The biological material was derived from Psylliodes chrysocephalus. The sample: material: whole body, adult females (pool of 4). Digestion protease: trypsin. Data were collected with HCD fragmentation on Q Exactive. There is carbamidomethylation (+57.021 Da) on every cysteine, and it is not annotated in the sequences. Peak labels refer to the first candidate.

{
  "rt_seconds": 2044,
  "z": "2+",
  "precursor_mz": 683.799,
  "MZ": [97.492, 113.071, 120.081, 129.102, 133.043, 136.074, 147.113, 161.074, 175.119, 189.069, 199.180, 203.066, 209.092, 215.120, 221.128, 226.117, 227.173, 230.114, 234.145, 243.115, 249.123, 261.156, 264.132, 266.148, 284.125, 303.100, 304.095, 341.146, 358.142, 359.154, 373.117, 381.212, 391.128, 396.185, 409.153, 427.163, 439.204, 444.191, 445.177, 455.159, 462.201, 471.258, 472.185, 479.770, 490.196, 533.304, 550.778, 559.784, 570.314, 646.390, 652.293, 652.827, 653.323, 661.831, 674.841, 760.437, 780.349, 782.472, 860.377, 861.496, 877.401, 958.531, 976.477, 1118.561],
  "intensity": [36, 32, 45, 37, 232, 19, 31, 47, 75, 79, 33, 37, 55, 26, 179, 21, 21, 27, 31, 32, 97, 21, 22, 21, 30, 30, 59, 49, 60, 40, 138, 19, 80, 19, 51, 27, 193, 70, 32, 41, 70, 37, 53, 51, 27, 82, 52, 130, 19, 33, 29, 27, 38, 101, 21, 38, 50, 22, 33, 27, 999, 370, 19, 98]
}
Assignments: 133.043 immonium C(cam) | 161.074 a2 | 175.119 y1 | 189.069 b2 | 203.066 internal-DS | 226.117 internal-PGA | 304.095 b3 | 373.117 b4-H2O | 391.128 b4 | 439.204 y8++ | 462.201 a5 | 472.185 b5-H2O | 490.196 b5 | 652.293 y5 | 780.349 y7 | 860.377 y8-NH3 | 877.401 y8 | 976.477 y9
Ranked matches:
1) GMDSVPGASCVMR (confidence 99%)
PTMs: only the fixed ones; Calculated mass: 1365.5839 Da; Cleavages seen: 7 of 12; Protein's organism: Psylliodes chrysocephalus; Neutral mass: 1365.583 Da; Order not shown by the fragments: G1-M2, G7-A8, S9-M12